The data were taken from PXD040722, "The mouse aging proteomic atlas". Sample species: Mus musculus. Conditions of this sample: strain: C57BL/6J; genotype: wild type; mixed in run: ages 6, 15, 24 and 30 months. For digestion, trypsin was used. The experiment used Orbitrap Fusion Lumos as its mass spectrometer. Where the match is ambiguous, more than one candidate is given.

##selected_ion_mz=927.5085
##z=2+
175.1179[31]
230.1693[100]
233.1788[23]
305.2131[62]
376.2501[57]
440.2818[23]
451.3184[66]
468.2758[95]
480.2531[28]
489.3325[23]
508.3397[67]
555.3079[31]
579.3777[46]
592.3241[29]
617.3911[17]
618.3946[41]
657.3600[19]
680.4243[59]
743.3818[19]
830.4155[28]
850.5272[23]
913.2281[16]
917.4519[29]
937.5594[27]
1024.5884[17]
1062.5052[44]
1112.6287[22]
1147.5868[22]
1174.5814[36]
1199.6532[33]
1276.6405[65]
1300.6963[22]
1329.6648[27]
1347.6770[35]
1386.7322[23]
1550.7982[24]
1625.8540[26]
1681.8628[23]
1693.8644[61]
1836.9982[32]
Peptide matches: {"(tmtpro)-YSTSSSSGLTAGK(tmtpro)": "99%"}
Modifications: a TMTpro tag on the N-terminus and a TMTpro tag on K13; Monoisotopic mass: 1853.0028 Da; Precursor mass error: -0.2 ppm; Matched intensity: 44%; Bonds covered: 10 of 12; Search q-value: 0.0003; From protein: MICOS complex subunit Mic60 (Immt, Q8CAQ8); Position in protein: 33-45; Species: Mus musculus; Stretches of unproven order: T3-S4, G8-L9
Fragment assignments: 305.2131: cleaved tag, 440.2818: a1, 451.3184: y1, 468.2758: b1, 508.3397: y2, 555.3079: b2, 579.3777: y3, 680.4243: y4, 743.3818: b4, 830.4155: b5, 850.5272: y6, 917.4519: b6, 937.5594: y7, 1024.5884: y8, 1174.5814: b9, 1386.7322: y12